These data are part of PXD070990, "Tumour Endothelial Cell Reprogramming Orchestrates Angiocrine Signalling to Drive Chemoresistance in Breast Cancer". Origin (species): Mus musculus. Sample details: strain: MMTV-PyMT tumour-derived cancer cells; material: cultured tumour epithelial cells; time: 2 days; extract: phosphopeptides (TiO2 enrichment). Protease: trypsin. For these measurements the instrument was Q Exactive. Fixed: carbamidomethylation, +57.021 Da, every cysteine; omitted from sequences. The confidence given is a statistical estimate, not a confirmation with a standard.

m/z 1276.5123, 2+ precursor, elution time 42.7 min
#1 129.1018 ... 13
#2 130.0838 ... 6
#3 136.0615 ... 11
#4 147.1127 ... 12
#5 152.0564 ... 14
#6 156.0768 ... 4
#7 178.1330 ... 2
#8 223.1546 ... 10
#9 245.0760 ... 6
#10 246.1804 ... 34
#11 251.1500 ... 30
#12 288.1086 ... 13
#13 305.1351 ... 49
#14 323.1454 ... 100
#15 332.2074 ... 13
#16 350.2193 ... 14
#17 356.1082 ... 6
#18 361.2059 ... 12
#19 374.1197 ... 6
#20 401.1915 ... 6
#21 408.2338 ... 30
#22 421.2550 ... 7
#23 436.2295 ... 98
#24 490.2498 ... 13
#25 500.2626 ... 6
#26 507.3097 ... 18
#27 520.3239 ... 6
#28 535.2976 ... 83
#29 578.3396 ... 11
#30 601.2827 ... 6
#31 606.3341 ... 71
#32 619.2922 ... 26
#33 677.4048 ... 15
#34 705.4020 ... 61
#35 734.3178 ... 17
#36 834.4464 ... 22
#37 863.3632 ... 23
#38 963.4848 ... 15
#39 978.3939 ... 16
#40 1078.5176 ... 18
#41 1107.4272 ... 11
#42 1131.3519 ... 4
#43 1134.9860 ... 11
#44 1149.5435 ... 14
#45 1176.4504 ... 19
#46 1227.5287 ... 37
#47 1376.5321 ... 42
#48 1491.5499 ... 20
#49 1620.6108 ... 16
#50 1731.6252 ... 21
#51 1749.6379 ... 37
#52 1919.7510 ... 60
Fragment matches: y(1) +K 147.1127, y(2) +V 246.1804, y(3) +D 361.2059, y(4) +E 490.2498, y(5) +E 619.2922, y(6) +D 734.3178, y(7) +E 863.3632, y(8) +D 978.3939, y(9) +E 1107.4272, b(3) +GQH 323.1454, b(4) +L 436.2295, b(5) +V 535.2976, b(6) +A 606.3341, b(7) +V 705.4020, b(8) +E 834.4464, b(9) +E 963.4848, b(10) +D 1078.5176, b(11) +A 1149.5435, y(1)-H2O 129.1018, y(1)-NH3 130.0838, y(5)-H2O 601.2827, y(10)-H3PO4 1176.4504, y(12)-H3PO4 1376.5321, y(13)-H3PO4 1491.5499, y(14)-H3PO4 1620.6108, y(15)-H3PO4 1749.6379, y(17)-H3PO4 1919.7510, y(20)-H3PO4++ 1134.9860, b(3)-H2O 305.1351, a(4) 408.2338, a(6) 578.3396, a(7) 677.4048, precursor-H3PO4++ 1227.5287, int. HL-CO 223.1546, int. ED 245.0760, int. HL 251.1500, int. HLV 350.2193, int. EED-H2O 356.1082, int. EED 374.1197, int. HLVA 421.2550
Assignment: GQHLVAVEEDAES[+79.9663]EDEDEEDVK, high, 99%
Modifications: phosphorylation on S13 | Intensity explained: 90% | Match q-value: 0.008 | Measured neutral mass: 2551.010 Da | Termini: one end was not made by the enzyme | Stretches of unproven order: G1-H3, E12-S13